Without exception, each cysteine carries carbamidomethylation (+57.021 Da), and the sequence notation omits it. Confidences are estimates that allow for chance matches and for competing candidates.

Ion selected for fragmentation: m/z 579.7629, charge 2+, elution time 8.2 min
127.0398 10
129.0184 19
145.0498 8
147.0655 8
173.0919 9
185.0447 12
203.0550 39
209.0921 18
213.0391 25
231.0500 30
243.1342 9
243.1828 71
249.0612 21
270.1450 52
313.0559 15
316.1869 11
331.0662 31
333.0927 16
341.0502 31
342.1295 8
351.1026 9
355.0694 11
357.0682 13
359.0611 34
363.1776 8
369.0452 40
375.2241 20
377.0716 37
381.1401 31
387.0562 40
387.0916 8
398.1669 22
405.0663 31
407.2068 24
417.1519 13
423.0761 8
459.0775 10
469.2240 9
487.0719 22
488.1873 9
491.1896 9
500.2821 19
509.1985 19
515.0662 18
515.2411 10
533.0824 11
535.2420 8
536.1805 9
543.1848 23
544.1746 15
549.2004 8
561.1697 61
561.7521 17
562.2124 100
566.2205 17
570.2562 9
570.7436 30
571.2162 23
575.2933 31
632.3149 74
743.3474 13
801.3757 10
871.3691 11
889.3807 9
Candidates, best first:
1. EPGDQGPAHPPG (confidence 99%)
Formula: C49H71N15O18
Matched intensity: 25%
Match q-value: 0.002
From protein: Small ribosomal subunit protein uS2m (MRPS2, Q9Y399)
Protein positions: 278-289
Taxon: Homo sapiens
Neutral mass: 1157.511 Da
Stretches of unproven order: P2-Q5, P7-A8, P11-G12
Labelled peaks: 173.0919 (y2), 270.1450 (y3), 407.2068 (y4), 575.2933 (y6), 632.3149 (y7), 515.2411 (y11²⁺), 889.3807 (b9), 743.3474 (y8-NH3), 209.0921 (b2-H2O), 381.1401 (b4-H2O), 509.1985 (b5-H2O), 566.2205 (b6-H2O), 871.3691 (b9-H2O), 363.1776 (int(GPAH)), 398.1669 (int(PGDQ))

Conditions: Species sampled: Homo sapiens. No protease was added before measurement. The technique used to fragment the peptides was HCD.